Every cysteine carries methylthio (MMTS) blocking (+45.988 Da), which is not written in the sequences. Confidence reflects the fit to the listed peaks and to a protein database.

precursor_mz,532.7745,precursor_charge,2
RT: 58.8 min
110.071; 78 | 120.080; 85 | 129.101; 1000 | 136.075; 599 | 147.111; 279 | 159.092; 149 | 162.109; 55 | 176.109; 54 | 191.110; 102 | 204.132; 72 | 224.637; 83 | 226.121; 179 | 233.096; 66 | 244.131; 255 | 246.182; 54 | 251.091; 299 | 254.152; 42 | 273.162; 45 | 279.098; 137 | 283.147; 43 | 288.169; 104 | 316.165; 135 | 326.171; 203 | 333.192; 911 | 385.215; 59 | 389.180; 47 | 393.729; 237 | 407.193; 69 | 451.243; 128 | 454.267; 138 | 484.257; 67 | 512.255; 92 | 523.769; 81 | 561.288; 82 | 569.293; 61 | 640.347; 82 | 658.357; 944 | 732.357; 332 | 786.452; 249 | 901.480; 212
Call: YDKPLDWK, probability 99%
Monoisotopic mass: 1063.5338 Da; Bond coverage: 5 of 7; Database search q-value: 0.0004; Protein: Mesencephalic astrocyte-derived neurotrophic factor homolog (HPBE_LOCUS9231, A0A183FNV3)
Fragment matches:
147.11: y1
333.19: y2
658.36: y5
786.45: y6
393.73: y6++
901.48: y7
451.24: y7++
279.10: b2
407.19: b3
732.36: b6
129.10: y1-H2O
316.17: y2-NH3
640.35: y5-H2O
385.22: y6-NH3++
389.18: b3-H2O
523.77: p-H2O++
244.13: internal DK
326.17: internal PLD
454.27: internal DKPL
136.08: immonium Y
159.09: immonium W

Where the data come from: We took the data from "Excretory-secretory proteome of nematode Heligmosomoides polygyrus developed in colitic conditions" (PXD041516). Sample organism: Heligmosomoides polygyrus bakeri. Experimental condition: material: excretory-secretory products; time: L4 stage (6 days post infection). Enzyme: trypsin. The mass spectrometer used for acquisition was LTQ Orbitrap Elite.